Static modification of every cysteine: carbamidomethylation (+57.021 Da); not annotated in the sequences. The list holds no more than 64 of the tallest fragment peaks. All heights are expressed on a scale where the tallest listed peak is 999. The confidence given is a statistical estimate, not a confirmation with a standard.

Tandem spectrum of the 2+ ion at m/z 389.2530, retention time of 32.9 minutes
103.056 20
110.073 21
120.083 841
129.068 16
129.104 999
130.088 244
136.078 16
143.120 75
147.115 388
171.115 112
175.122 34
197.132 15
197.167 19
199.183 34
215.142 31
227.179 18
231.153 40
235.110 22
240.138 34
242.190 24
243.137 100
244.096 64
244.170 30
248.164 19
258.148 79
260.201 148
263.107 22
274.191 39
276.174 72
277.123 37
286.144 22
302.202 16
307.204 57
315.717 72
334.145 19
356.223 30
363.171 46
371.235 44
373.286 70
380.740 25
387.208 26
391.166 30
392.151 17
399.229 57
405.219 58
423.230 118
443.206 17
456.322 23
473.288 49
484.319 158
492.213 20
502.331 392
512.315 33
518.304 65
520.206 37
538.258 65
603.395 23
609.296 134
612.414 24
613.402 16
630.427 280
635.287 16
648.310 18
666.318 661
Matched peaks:
  147.115 y1
  260.201 y2
  373.286 y3
  258.148 b3
  405.219 b4
  518.304 b5
  129.104 y1-H2O
  130.088 y1-NH3
  242.190 y2-H2O
  240.138 b3-H2O
  387.208 b4-H2O
  380.740 parent-NH3++
  120.083 imm F
Possible peptides:
* LSGFLLK, probability 0.45
* anything else, probability 0.55
Measured neutral mass: 776.491 Da
Likely interfering peptide: LGADFEK/2 at m/z 390.21, with b2 171.115, y3 423.230, y4 538.258, y5 609.296, y6 666.318

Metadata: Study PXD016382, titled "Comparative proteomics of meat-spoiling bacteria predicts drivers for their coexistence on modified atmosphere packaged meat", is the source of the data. The sample: material: bacterial cells; medium: meat simulation medium; time: exponential growth phase. Digested with trypsin. Peptides were fragmented with HCD and the spectra were recorded on Q Exactive HF-X.